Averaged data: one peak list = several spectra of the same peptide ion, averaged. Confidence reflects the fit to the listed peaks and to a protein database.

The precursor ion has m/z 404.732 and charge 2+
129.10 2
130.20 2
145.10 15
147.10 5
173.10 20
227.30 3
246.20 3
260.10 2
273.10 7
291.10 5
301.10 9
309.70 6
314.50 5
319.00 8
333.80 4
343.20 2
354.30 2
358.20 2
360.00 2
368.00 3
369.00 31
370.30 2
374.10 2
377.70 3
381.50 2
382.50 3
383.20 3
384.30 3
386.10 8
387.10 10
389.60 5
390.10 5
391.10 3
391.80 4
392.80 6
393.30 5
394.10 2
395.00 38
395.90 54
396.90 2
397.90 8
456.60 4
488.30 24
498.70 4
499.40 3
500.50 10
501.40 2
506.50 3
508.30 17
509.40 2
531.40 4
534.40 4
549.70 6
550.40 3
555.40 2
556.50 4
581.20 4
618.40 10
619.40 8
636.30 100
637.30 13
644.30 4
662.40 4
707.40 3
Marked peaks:
y1 +K: 147.10
y2 +L: 260.10
y4 +TF: 508.30
y5 +Q: 636.30
y5²⁺: 319.00
y6 +A: 707.40
b2 +TA: 173.10
b3 +Q: 301.10
b6 +TFL: 662.40
y1-H2O: 129.10
y5-H2O: 618.40
b6-H2O: 644.30
a2: 145.10
a3: 273.10
precursor-H2O²⁺: 395.90
y4 isotope: 509.40
y5 isotope: 637.30
Sequences that fit:
  TAQTFLK (confidence 60%)
  TAKPTYK (confidence 35%)
The evidence is split between these peptides.

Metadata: Source organism: Schizosaccharomyces pombe. Fragment ions were generated by CID. Expect fragment mass errors of up to 0.5 m/z.